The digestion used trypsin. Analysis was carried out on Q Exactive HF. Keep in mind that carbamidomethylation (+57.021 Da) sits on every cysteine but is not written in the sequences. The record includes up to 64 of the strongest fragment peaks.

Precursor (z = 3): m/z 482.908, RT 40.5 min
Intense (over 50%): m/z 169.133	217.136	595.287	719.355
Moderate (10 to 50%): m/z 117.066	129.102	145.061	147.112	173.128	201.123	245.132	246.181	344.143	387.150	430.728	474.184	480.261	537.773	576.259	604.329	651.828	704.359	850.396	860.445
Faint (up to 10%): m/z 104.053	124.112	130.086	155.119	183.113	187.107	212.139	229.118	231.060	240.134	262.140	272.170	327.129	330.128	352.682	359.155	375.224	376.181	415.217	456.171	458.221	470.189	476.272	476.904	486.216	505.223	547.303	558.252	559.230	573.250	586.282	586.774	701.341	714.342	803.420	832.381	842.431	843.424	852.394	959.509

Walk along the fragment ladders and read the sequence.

The precursor at m/z 482.908 with charge 3+ has a neutral mass of 1445.702 Da.

y series, read from the C-terminus, beginning at water plus a proton (19.018):
y1 147.112: +128.094 = K
y2 262.140: +115.028 = D
y3 376.181: +114.041 = N
y4 505.223: +129.042 = E
y5 576.259: +71.036 = A
y6 704.359: +128.100 = K
y7 803.420: +99.061 = V
y8 860.445: +57.025 = G
y9 959.509: +99.064 = V
Step from the final y ion to the whole peptide (MH+): 487.20 = a gap that this step does not resolve

Together the steps give [gap 487.20]VGVKAENDK, with each open stretch written as its mass.

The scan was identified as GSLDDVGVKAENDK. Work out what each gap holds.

Gap 487.20 -> GSLDD (487.191)
The whole peptide comes to 1445.700 Da, against 1445.702 measured.

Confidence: 99%
Identified fragments: 147.112 y1 +K | 262.140 y2 +D | 376.181 y3 +N | 505.223 y4 +E | 576.259 y5 +A | 704.359 y6 +K | 352.682 y6^2 | 803.420 y7 +V | 860.445 y8 +G | 430.728 y8^2 | 959.509 y9 +V | 480.261 y9^2 | 537.773 y10^2 +D | 595.287 y11^2 +D | 651.828 y12^2 +L | 145.061 b2 +GS | 129.102 y1-18 | 130.086 y1-17 | 359.155 y3-17 | 558.252 y5-18 | 559.230 y5-17 | 842.431 y8-18 | 843.424 y8-17 | 586.282 y11-18^2 | 586.774 y11-17^2 | 240.134 b3-18 | 470.189 b5-18 | 117.066 a2 | 476.904 p-18^3 | 173.128 int(SL-28) | 183.113 int(SL-18) | 201.123 int(SL) | 229.118 int(LD) | 231.060 int(DD) | 330.128 int(DDV) | 344.143 int(LDD) | 387.150 int(DDVG)
Looks chimeric with: LMDGATEVK (2+), giving 245.132 b2 | 246.181 y2 | 375.224 y3 | 476.272 y4 | 547.303 y5 | 604.329 y6 | 719.355 y7 | 850.396 y8